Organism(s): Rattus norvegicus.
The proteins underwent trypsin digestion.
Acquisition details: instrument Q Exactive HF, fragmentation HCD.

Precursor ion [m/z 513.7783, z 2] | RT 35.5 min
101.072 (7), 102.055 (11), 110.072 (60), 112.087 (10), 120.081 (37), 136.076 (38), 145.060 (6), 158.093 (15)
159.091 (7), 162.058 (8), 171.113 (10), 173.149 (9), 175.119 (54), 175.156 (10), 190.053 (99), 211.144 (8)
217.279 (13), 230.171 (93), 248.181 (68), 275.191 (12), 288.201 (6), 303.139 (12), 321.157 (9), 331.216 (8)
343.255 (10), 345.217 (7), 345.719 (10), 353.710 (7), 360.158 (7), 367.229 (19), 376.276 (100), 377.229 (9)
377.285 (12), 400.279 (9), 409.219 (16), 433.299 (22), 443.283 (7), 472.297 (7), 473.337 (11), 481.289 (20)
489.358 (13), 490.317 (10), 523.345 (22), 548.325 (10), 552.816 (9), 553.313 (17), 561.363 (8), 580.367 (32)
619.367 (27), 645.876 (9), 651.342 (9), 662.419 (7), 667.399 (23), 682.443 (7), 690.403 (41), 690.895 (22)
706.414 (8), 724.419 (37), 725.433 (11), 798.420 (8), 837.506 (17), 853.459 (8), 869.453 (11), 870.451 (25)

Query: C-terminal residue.
Lysine, i.e. K.

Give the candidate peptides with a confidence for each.
1) [+42.0106]-M[+15.9949]LGSGFK[+229.1629] [0.99]

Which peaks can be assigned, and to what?
imm. F = 120.081, a1 = 162.058, b1 = 190.053, whole tag = 230.171, b2 = 303.139, y5-H2O^2 = 353.710, b3 = 360.158, y1 = 376.276, y2 = 523.345, y3 = 580.367, y4 = 667.399, y5-H2O = 706.414, y5 = 724.419, y6 = 837.506

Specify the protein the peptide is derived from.
IST1 homolog (Ist1, Q568Z6), residues 1 to 7.

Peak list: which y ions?
y1, y2, y3, y4, y5 and y6.